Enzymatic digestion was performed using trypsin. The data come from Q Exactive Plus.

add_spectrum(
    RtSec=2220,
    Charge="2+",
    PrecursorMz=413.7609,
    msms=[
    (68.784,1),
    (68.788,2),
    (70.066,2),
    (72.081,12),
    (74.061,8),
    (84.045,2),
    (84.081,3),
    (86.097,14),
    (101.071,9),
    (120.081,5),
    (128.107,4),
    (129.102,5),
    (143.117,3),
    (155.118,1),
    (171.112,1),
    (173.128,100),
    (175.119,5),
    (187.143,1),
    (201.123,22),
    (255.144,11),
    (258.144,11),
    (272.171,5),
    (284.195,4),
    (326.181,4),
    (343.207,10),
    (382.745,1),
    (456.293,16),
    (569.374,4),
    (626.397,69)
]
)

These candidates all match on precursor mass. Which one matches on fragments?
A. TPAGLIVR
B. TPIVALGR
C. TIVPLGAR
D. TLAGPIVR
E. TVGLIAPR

Option E, TVGLIAPR.

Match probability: 0.99
Marked peaks: {"70.066": "Imm-P", "72.081": "Imm-V", "74.061": "a1", "86.097": "Imm-L/I", "143.117": "internal GL-28", "171.112": "internal GL", "173.128": "a2", "175.119": "y1", "201.123": "b2", "255.144": "y2-17", "258.144": "b3", "272.171": "y2", "284.195": "internal GLI", "326.181": "y3-17", "343.207": "y3", "456.293": "y4", "569.374": "y5", "626.397": "y6"}